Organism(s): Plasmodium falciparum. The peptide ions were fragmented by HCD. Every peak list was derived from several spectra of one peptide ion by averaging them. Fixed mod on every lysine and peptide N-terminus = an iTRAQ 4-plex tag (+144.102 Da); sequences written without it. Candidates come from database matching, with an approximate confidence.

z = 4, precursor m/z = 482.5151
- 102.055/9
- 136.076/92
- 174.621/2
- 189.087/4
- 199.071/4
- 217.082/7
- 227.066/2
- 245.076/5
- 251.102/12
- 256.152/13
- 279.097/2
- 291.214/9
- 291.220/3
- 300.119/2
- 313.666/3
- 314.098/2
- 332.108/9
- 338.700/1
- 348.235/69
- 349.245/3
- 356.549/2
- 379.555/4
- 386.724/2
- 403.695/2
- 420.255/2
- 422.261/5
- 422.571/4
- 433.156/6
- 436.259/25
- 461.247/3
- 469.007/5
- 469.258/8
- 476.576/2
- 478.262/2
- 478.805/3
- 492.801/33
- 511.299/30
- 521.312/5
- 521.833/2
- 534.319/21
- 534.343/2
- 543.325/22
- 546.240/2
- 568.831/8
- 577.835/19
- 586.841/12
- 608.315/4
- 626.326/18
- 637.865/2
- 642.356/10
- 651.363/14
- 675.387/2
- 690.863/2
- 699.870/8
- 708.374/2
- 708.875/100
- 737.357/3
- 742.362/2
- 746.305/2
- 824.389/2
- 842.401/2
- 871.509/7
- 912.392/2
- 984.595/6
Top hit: EKEPVLTSEDYGK
Probability correct: 0.99
Next best: none found
Cleavages seen: 10 of 12
Residues the ladder does not order: E1-E3
Fragment annotation: 102.055 = immonium E; 136.076 = immonium Y; 174.621 = y2++; 189.087 = internal TS; 199.071 = internal SE-H2O; 217.082 = internal SE; 227.066 = internal ED-H2O; 245.076 = internal ED; 251.102 = internal DY-CO; 256.152 = y3++; 279.097 = internal DY; 291.214 = y1; 313.666 = y4++; 314.098 = internal SED-H2O; 332.108 = internal SED; 348.235 = y2; 386.724 = b4++; 433.156 = internal TSED; 436.259 = b5++; 478.262 = p-NH3++++; 492.801 = b6++; 511.299 = y3; 534.319 = b7-H2O++; 543.325 = b7++; 577.835 = b8-H2O++; 586.841 = b8++; 608.315 = y4-H2O; 626.326 = y4; 642.356 = b9-H2O++; 651.363 = b9++; 675.387 = b3; 699.870 = b10-H2O++; 708.875 = b10++; 737.357 = y5-H2O; 824.389 = y6-H2O; 842.401 = y6; 871.509 = b5; 984.595 = b6